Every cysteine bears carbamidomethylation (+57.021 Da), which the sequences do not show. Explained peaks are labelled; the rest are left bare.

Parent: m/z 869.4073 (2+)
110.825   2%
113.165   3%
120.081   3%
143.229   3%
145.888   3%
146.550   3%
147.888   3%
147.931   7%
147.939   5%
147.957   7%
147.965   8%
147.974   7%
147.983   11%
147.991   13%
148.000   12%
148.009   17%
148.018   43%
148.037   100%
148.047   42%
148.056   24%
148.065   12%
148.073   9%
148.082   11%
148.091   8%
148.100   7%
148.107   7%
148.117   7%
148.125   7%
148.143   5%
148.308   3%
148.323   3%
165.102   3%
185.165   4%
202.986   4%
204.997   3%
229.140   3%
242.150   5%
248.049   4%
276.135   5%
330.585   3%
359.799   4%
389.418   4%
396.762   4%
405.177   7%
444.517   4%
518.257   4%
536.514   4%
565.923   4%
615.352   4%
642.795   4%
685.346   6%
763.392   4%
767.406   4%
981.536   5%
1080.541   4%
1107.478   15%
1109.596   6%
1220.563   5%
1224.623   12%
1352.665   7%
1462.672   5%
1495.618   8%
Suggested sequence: no reliable match

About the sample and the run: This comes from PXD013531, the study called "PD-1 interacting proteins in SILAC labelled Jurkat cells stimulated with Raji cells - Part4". In terms of species, the sample is from Homo sapiens. Experimental condition: strain: Jurkat T cells with heavy-labelled Raji B cells; material: PD-1-OST affinity-purified complexes from cell lysate; extract: Strep-Tactin affinity purification. The digest was prepared with trypsin. The measurements were made on Orbitrap Fusion Lumos. Fragment m/z values are singly charged equivalents where a charge could be assigned, and as recorded otherwise.